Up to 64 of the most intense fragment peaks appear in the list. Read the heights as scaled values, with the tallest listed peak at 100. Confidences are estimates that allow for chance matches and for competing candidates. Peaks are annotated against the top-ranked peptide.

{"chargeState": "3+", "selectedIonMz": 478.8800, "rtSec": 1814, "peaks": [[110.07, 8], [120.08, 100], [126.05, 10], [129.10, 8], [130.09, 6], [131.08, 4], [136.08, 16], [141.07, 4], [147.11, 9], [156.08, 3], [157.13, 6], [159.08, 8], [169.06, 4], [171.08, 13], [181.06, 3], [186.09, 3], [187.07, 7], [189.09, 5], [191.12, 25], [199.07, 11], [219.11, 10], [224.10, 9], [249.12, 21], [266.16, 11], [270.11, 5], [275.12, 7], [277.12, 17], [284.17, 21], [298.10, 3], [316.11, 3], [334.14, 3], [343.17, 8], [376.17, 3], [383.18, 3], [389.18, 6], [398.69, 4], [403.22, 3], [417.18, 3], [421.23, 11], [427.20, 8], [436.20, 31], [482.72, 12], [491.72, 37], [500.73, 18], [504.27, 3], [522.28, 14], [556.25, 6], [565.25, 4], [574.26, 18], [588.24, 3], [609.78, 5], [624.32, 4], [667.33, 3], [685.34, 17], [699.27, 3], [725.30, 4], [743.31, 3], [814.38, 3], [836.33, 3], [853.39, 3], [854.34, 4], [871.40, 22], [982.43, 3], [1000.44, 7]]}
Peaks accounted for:
110.07  H immonium
120.08  F immonium
129.10  y1-H2O
130.09  y1-NH3
131.08  int. SA-CO
136.08  Y immonium
141.07  int. SA-H2O
147.11  y1
159.08  int. SA
169.06  int. EG-H2O
187.07  int. EG
189.09  a2
191.12  int. AF-CO
199.07  b2-H2O
219.11  int. AF
249.12  int. FE-CO
266.16  y2-H2O
270.11  b3-H2O
275.12  int. HH
277.12  int. FE
284.17  y2
298.10  int. EGE-H2O
316.11  int. EGE
334.14  int. FEG
343.17  y5++
376.17  int. THH
383.18  y9+++
398.69  y6-H2O++
403.22  y3-H2O
417.18  b4-H2O
421.23  y3
427.20  y7-H2O++
436.20  y7++
491.72  y8-H2O++
500.73  y8++
504.27  y4-H2O
522.28  y4
565.25  y9-H2O++
574.26  y9++
609.78  y10++
667.33  y5-H2O
685.34  y5
814.38  y6
853.39  y7-H2O
871.40  y7
982.43  y8-H2O
1000.44  y8
Candidates:
#1 ESAFEGEYTHHK, probability 99%
Calculated monoisotopic mass: 1433.6212 Da; Precursor mass error: -2.1 ppm; Explained intensity: 85%; Bond coverage: 10 of 11; Protein match: Methionine-R-sulfoxide reductase B3 (MSRB3, Q8IXL7); Location: 68-79; Species: Homo sapiens; Measured neutral mass: 1433.618 Da

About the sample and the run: The material is from Homo sapiens. How were the ions fragmented? By HCD.